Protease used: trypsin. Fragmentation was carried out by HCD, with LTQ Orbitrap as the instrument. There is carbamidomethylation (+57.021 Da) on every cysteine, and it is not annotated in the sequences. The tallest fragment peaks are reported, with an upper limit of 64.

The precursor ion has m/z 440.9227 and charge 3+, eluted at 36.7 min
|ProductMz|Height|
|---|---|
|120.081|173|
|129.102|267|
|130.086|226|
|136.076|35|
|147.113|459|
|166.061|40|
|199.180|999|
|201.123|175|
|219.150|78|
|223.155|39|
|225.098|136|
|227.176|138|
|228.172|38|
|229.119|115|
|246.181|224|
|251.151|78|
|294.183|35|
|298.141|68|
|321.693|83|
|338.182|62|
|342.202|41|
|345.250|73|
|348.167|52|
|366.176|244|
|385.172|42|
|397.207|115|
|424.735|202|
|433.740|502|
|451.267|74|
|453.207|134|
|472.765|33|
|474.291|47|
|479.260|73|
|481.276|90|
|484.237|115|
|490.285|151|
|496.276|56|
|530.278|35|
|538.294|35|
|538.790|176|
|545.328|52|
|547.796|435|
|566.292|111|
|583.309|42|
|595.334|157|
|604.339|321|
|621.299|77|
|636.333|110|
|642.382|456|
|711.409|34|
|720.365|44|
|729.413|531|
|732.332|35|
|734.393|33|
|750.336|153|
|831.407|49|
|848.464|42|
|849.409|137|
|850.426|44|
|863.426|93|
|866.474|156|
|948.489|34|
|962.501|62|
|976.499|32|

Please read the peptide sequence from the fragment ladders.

Neutral mass 1319.746 Da (precursor m/z 440.9227, 3+).

y ladder, starting at 19.018 for water plus a proton, read from the C-terminus:
y1 147.113: +128.095 = K
y2 246.181: +99.068 = V
y3 345.250: +99.069 = V
y4 474.291: +129.041 = E
y5 545.328: +71.037 = A
y6 642.382: +97.054 = P
y7 729.413: +87.031 = S
y8 866.474: +137.061 = H
What is left from the last y ion to MH+: 454.28 = an unread stretch

b ladder from the N-terminus, baseline proton = 1.007:
b2 227.176: +226.169 = a gap consistent with L/I + L/I
b3 342.202: +115.026 = D
b? 976.499: +634.297 = an unread stretch
What is left from the last b ion to MH+ less water: 326.24 = an unread stretch

b 342.202 plus y 866.474 differs from the neutral mass plus two protons by 113.08 = L/I

Reading, N- to C-terminus: <226.169>DLHSPAEVVK (unresolved stretches are given as masses). Mass does not tell L from I, so L stands for either.

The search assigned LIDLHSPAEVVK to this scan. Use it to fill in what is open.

LI accounts for the 226.169 gap (calc. 226.168).
Its calculated mass is 1319.745 Da, and the precursor gives 1319.746.

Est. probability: 99%
Peak labels: y1-H2O (129.10), y1-NH3 (130.09), y1 (147.11), a2 (199.18), int. ID-CO (201.12), int. LH-CO (223.16), int. HS (225.10), b2 (227.18), y2-H2O (228.17), int. ID (229.12), y2 (246.18), int. LH (251.15), int. PAE (298.14), y6^2+ (321.69), int. LHS (338.18), b3 (342.20), y3 (345.25), int. DLH (366.18), int. SPAE (385.17), int. PAEV (397.21), y8-H2O^2+ (424.74), y8^2+ (433.74), int. DLHS (453.21), y4 (474.29), int. IDLH (479.26), y9-H2O^2+ (481.28), y9^2+ (490.29), int. PAEVV (496.28), b10^2+ (538.29), y10-H2O^2+ (538.79), y5 (545.33), y10^2+ (547.80), y11-H2O^2+ (595.33), y11^2+ (604.34), y6 (642.38), y7-H2O (711.41), y7 (729.41), y8-H2O (848.46), y8 (866.47), b9 (976.50)